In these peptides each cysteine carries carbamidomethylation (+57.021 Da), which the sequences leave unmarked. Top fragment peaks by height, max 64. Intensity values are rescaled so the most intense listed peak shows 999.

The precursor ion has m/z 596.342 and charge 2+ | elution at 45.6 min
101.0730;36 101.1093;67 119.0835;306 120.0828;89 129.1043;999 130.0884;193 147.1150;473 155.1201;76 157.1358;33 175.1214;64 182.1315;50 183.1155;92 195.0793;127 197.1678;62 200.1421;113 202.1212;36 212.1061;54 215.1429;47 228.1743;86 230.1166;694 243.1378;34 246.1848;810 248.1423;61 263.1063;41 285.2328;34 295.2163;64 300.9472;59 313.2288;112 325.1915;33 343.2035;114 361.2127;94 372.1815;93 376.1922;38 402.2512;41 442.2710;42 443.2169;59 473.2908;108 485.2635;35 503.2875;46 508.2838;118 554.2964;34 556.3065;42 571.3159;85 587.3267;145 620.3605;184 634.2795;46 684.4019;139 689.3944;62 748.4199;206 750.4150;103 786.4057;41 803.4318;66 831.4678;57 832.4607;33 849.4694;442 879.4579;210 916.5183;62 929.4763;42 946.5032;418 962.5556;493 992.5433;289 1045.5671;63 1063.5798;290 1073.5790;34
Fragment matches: a1 (101.1093), imm F (120.0828), y1-H2O (129.1043), y1-NH3 (130.0884), y1 (147.1150), b2-H2O (182.1315), b2-NH3 (183.1155), b2 (200.1421), internal IE-CO (215.1429), y2-H2O (228.1743), internal IE (243.1378), y2 (246.1848), internal FD (263.1063), a3 (285.2328), b3-H2O (295.2163), b3 (313.2288), y3-H2O (343.2035), y3 (361.2127), internal IEE (372.1815), internal IFD (376.1922), b4 (442.2710), internal AIEE (443.2169), internal IEEI (485.2635), y4 (508.2838), b5 (571.3159), b6 (684.4019), y6 (750.4150), b7 (831.4678), y7 (879.4579), b8-NH3 (929.4763), b8 (946.5032), y8 (992.5433), b9 (1045.5671), y9 (1063.5798)
Call: KAIEEIFDVK, very high, 99%
Monoisotopic mass: 1190.6547 Da; Matched intensity: 60%; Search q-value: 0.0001; From protein: Large ribosomal subunit protein uL23 (rplW, A0A1D2LV84); Organism: Brochothrix thermosphacta

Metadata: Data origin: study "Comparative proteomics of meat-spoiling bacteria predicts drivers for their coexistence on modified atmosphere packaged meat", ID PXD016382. Sample conditions: material: bacterial cells; medium: meat simulation medium; time: exponential growth phase. Enzymatic digestion was performed using trypsin. Precursors were fragmented using HCD; instrument: Q Exactive HF-X.